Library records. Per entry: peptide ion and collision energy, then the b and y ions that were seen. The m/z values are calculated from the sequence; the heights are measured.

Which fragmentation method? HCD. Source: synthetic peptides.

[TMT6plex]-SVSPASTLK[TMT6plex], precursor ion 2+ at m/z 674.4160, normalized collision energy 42
317.202   939 <b(1)>
376.276   999 <y(1)>
416.271   559 <b(2)>
489.360   300 <y(2)>
503.303   659 <b(3)>
590.407   210 <y(3)>
671.393   170 <b(5)>
677.440   320 <y(4)>
748.477   120 <y(5)>
758.425   200 <b(6)>
845.529   559 <y(6)>
859.472   150 <b(7)>
932.561   260 <y(7)>
972.556   110 <b(8)>
1031.630   70 <y(8)>

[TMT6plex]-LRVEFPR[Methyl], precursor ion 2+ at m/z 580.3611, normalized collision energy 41
189.135   999 <y(1)>
286.187   240 <y(2)>
343.254   220 <b(1)>
364.237   450 <b(4)++>
409.238   60 <y(6)++>
433.256   420 <y(3)>
437.771   110 <b(5)++>
486.297   140 <b(6)++>
499.355   190 <b(2)>
562.298   120 <y(4)>
598.424   60 <b(3)>
661.367   210 <y(5)>
727.466   340 <b(4)>
817.468   30 <y(6)>
874.535   110 <b(5)>
971.588   100 <b(6)>

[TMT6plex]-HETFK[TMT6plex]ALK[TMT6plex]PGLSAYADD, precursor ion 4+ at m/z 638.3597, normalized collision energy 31
134.045   190 <y(1)>
249.072   320 <y(2)>
299.163   10 <b(3)++>
320.109   50 <y(3)>
367.887   20 <b(5)+++>
391.566   20 <b(6)+++>
483.172   10 <y(4)>
548.346   519 <b(8)+++>
551.326   30 <b(5)++>
586.845   30 <b(6)++>
597.319   20 <b(3)>
599.705   40 <b(10)+++>
637.399   160 <b(11)+++>
643.387   40 <b(7)++>
666.410   360 <b(12)+++>
690.089   999 <b(13)+++>
744.443   699 <b(14)+++>
768.122   340 <b(15)+++>
806.465   220 <b(16)+++>
822.016   50 <b(8)++>
908.400   10 <y(9)>
1034.630   10 <b(13)++>

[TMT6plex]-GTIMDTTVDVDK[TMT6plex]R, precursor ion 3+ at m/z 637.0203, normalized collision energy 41
175.119   400 <y(1)>
266.692   999 <y(2)++>
287.192   80 <b(1)>
324.206   20 <y(3)++>
373.740   220 <y(4)++>
388.239   250 <b(2)>
431.253   20 <y(5)++>
480.787   20 <y(6)++>
501.323   330 <b(3)>
531.311   20 <y(7)++>
532.377   250 <y(2)>
581.835   140 <y(8)++>
632.364   150 <b(4)>
647.404   20 <y(3)>
704.869   20 <y(10)++>
746.472   70 <y(4)>
747.391   450 <b(5)>
761.411   20 <y(11)++>
848.439   90 <b(6)>
861.499   40 <y(5)>
867.971   40 <b(12)++>
949.486   80 <b(7)>
960.568   40 <y(6)>
1048.555   30 <b(8)>
1061.615   40 <y(7)>
1162.663   40 <y(8)>
1163.582   100 <b(9)>
1262.650   20 <b(10)>
1277.690   40 <y(9)>
1377.677   40 <b(11)>
1408.730   40 <y(10)>

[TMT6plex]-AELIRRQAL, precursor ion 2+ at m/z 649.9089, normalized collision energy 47
132.102   140 <y(1)>
203.139   50 <y(2)>
301.207   390 <b(1)>
331.198   20 <y(3)>
378.746   50 <y(6)++>
406.763   70 <b(5)++>
430.250   999 <b(2)>
435.288   30 <y(7)++>
484.814   190 <b(6)++>
487.299   340 <y(4)>
543.334   989 <b(3)>
548.843   60 <b(7)++>
584.362   90 <b(8)++>
643.400   50 <y(5)>
656.418   410 <b(4)>
756.484   70 <y(6)>
812.519   120 <b(5)>
869.568   60 <y(7)>
1096.679   40 <b(7)>

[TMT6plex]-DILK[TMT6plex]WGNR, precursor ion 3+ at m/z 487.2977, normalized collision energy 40
175.119   969 <y(1)>
289.162   70 <y(2)>
345.197   969 <b(1)>
346.183   220 <y(3)>
445.264   120 <y(5)++>
458.281   639 <b(2)>
464.815   999 <b(4)++>
501.806   140 <y(6)++>
532.263   320 <y(4)>
557.855   190 <b(5)++>
558.348   699 <y(7)++>
571.365   450 <b(3)>
586.366   240 <b(6)++>
643.387   500 <b(7)++>
889.521   80 <y(5)>
1002.605   40 <y(6)>

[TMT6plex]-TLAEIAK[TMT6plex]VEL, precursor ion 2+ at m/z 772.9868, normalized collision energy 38
331.218   959 <b(1)>
444.302   649 <b(2)>
515.339   500 <b(3)>
593.384   999 <b(7)++>
642.918   500 <b(8)++>
644.382   979 <b(4)>
707.440   629 <b(9)++>
717.471   440 <y(4)>
757.466   509 <b(5)>
788.508   410 <y(5)>
828.503   350 <b(6)>
901.592   200 <y(6)>
1030.635   240 <y(7)>
1101.672   230 <y(8)>
1185.761   10 <b(7)>
1214.756   150 <y(9)>

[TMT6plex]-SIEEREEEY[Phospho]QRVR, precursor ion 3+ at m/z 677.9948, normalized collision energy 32
175.119   320 <y(1)>
274.187   140 <y(2)>
317.202   90 <b(1)>
422.740   250 <b(5)++>
430.288   80 <y(3)>
487.261   230 <b(6)++>
551.783   450 <b(7)++>
559.329   999 <b(3)>
616.304   370 <b(8)++>
672.806   300 <y(9)++>
737.328   999 <y(10)++>
737.819   739 <b(9)++>
801.377   140 <y(5)>
801.848   80 <y(11)++>
858.391   60 <y(12)++>
879.898   110 <b(11)++>
929.433   190 <b(12)++>
930.419   240 <y(6)>
1059.462   50 <y(7)>
1188.505   60 <y(8)>

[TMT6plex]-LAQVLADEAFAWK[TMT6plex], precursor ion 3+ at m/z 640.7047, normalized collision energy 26
281.681   50 <y(2)++>
376.276   509 <y(1)>
390.734   60 <y(4)++>
414.291   20 <b(2)>
542.350   170 <b(3)>
562.355   999 <y(2)>
633.392   629 <y(3)>
641.418   480 <b(4)>
754.502   270 <b(5)>
780.461   370 <y(4)>
825.540   280 <b(6)>
851.498   110 <y(5)>
940.567   100 <b(7)>
980.540   20 <y(6)>
1069.609   110 <b(8)>
1095.567   20 <y(7)>
1140.646   290 <b(9)>
1166.604   30 <y(8)>
1287.715   20 <b(10)>
1358.752   60 <b(11)>

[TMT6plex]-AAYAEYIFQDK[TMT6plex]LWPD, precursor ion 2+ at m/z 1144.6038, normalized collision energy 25
231.098   20 <y(2)>
301.207   20 <b(1)>
372.244   20 <b(2)>
417.177   30 <y(3)>
535.308   30 <b(3)>
606.345   40 <b(4)>
735.387   50 <b(5)>
879.977   60 <b(11)++>
887.519   90 <y(5)>
898.451   40 <b(6)>
936.519   300 <b(12)++>
1002.546   20 <y(6)>
1011.535   50 <b(7)>
1029.559   999 <b(13)++>
1078.085   30 <b(14)++>
1130.604   20 <y(7)>
1158.603   20 <b(8)>
1277.673   40 <y(8)>
1286.662   20 <b(9)>
1390.757   20 <y(9)>
1401.689   50 <b(10)>
1553.820   20 <y(10)>